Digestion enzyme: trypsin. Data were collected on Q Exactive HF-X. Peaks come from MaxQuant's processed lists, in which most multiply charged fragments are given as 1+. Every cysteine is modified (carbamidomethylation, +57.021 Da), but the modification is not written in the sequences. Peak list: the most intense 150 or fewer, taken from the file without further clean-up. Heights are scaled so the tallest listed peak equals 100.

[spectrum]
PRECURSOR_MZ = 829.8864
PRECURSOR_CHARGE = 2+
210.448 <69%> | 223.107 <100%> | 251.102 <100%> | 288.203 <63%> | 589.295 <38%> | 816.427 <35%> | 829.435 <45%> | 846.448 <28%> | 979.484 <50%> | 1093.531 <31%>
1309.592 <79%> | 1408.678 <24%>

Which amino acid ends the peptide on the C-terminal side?
That is arginine (R).

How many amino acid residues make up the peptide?
The peptide is 14 residues long.

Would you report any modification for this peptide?
No, nothing to report.

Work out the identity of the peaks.
288.203 [y2]; 589.295 [y5]; 816.427 [y7]; 979.484 [y8]; 1093.531 [y9]; 1309.592 [y11]; 1408.678 [y12]; 251.102 [b2]; 223.107 [a2]

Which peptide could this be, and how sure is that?
SYVTDNYQVEGDLR (confident)

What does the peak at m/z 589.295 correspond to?
The ion at m/z 589.295 is y5, corresponding to the last 5 residues (EGDLR), charge 1+.